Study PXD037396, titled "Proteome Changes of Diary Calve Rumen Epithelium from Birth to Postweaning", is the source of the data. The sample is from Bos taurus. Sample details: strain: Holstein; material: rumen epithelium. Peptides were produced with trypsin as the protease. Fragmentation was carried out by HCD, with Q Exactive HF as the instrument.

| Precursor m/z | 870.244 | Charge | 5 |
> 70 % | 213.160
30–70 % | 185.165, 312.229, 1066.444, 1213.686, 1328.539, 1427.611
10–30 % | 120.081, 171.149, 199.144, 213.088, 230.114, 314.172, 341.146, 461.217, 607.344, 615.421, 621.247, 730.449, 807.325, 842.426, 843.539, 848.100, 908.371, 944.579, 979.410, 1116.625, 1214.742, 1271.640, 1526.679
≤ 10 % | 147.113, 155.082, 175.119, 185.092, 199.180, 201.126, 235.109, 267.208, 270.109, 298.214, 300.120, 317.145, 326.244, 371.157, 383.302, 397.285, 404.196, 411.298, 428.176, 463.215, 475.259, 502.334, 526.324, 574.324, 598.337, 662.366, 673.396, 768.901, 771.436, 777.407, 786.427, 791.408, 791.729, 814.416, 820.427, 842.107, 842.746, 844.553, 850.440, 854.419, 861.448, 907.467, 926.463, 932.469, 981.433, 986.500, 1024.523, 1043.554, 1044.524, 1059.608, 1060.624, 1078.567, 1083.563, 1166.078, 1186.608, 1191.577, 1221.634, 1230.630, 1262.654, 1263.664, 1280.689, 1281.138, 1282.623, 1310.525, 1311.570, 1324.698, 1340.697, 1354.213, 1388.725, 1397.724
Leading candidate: VLLALFC[Carbamidomethyl]HEPC[Carbamidomethyl]RPLHQLATDSTFSPDQPGDTLDLTLIR
ID confidence: 90%
Alternative assignments: none found
PTMs: carbamidomethylation on C7 and carbamidomethylation on C11
Molecular formula: C192H304N52O59S2
Calculated monoisotopic mass: 4346.1828 Da
Intensity explained: 41%
Backbone bonds with an ion: 18 of 37
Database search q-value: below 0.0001
Neutral mass: 4346.184 Da
Fragment annotation:
| m/z | ion |
|---|---|
| 213.160 | b2 |
| 185.165 | a2 |
| 1213.686 | y11 |
| 607.344 | y11++ |
| 341.146 | PDQ internal |
| 730.449 | y6 |
| 120.081 | imm F |
| 1116.625 | y10 |
| 843.539 | y7 |
| 615.421 | y5 |
| 944.579 | y8 |
| 1271.640 | b22-H2O++ |
| 270.109 | PGD internal |
| 175.119 | y1 |
| 502.334 | y4 |
| 791.408 | b20+++ |
| 1059.608 | y9 |
| 411.298 | LLAL internal |
| 662.366 | y12-H2O++ |
| 1186.608 | b20++ |
| 1078.567 | b18++ |
| 326.244 | b3 |
| 300.120 | SPD internal |
| 397.285 | b4 |
| 598.337 | y11-H2O++ |
| 428.176 | SPDQ internal |
| 986.500 | b16++ |
| 768.901 | y14-NH3++ |
| 1083.563 | b9 |
| 777.407 | y14++ |
| 371.157 | PGDT internal |
| 1324.698 | y12-NH3 |
| 1282.623 | b34+++ |
| 820.427 | b21+++ |
| 298.214 | LLA internal |